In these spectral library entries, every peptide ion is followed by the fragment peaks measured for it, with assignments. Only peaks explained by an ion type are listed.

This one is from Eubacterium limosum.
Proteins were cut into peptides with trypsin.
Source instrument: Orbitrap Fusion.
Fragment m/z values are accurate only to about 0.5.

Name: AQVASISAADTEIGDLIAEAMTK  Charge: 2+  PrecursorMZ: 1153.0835
553.38|141 (b6-NH3)
579.37|395 (y5)
650.38|499 (y6)
876.66|126 (y8)
1048.59|1000 (y10)
1049.56|336 (y10 isotope)
1053.71|190 (y21++)
1127.62|159 (b12-NH3)
1161.68|304 (y11)
1162.70|242 (y11 isotope)
1240.71|279 (b13-NH3)
1257.79|194 (b13)
1258.78|126 (b13 isotope)
1290.69|205 (y12)
1314.79|260 (b14)
1391.90|199 (y13)
1506.75|241 (y14)
1524.83|134 (b16-H2O)
1577.80|454 (y15)
1637.92|182 (b17-H2O)
1638.93|194 (b17-H2O isotope)
1648.72|128 (y16)
1656.01|149 (b17)
1735.87|507 (y17)
1736.91|518 (y17 isotope)
1927.12|232 (b20)
Match confidence: high